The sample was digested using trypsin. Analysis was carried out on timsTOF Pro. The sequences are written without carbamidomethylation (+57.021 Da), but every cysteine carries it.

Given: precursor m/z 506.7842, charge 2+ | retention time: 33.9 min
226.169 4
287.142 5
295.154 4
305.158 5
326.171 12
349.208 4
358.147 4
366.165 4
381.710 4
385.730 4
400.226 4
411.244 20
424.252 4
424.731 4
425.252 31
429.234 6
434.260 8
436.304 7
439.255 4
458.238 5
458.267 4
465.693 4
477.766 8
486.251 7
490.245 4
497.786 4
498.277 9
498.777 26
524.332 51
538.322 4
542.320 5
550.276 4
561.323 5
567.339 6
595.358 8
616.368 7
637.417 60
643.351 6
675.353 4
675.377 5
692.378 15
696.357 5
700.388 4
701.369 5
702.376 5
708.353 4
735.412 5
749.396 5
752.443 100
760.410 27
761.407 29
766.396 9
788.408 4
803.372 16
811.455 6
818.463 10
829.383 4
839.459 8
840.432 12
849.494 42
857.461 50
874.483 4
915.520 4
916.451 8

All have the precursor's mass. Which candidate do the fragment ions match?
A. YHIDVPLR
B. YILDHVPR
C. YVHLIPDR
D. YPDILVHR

Option D.

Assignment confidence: near certain
Fragment matches:
* 411.244 = y3
* 524.332 = y4
* 637.417 = y5
* 752.443 = y6
* 849.494 = y7
* 425.252 = y7²⁺
* 295.154 = y2-NH3
* 735.412 = y6-NH3
* 326.171 = internal-PDI
* 439.255 = internal-PDIL
* 538.322 = internal-PDILV